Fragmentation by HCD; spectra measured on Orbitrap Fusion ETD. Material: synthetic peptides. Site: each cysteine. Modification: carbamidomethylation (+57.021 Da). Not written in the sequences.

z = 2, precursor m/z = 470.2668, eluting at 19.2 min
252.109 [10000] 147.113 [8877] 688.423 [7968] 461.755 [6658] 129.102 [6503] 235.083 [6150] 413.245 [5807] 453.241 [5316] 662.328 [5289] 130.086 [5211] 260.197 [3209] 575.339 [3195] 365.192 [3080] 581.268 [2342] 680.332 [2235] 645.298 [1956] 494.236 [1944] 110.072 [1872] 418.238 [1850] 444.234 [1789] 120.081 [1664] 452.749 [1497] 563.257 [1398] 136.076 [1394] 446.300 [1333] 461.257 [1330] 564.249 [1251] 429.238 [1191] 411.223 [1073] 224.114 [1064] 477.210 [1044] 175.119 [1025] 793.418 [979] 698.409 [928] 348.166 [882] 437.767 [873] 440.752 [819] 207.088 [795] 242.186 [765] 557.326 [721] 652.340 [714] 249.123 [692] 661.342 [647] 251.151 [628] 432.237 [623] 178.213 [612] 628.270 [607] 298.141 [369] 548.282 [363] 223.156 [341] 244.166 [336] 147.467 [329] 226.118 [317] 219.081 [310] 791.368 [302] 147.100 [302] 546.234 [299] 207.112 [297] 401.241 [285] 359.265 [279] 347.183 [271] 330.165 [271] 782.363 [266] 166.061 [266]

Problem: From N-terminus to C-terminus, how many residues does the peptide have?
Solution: 8 amino acid residues.

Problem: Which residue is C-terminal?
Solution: The residue is lysine (K).

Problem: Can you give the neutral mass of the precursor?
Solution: 938.519 Da, where the mass equals 2 times (m/z − 1.00728).

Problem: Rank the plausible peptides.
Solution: NHIESVIK
Posterior probability: 99%
Other contenders: none

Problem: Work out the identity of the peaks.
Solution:
110.072: immonium H
129.102: y1-H2O
130.086: y1-NH3
147.113: y1
223.156: int(HI-CO)
224.114: a2
235.083: b2-NH3
242.186: y2-H2O
251.151: int(HI)
252.109: b2
260.197: y2
330.165: int(IES)
347.183: b3-H2O
348.166: b3-NH3
359.265: y3
365.192: b3
413.245: y7²⁺
429.238: int(IESV)
446.300: y4
461.257: prec-H2O²⁺
461.755: prec-NH3²⁺
477.210: b4-NH3
494.236: b4
557.326: y5-H2O
563.257: b5-H2O
575.339: y5
581.268: b5
652.340: a6
662.328: b6-H2O
680.332: b6
688.423: y6
793.418: b7

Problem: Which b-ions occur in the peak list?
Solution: b2, b3, b4, b5, b6 and b7.

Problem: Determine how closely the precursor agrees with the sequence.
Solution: Against the calculated m/z of 470.2665, the error is +0.5 ppm.

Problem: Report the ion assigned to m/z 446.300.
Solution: Peak m/z 446.300 -> y4: the last 4 residues (SVIK), charge 1+.

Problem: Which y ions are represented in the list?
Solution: y1, y2, y3, y4, y5, y6 and y7.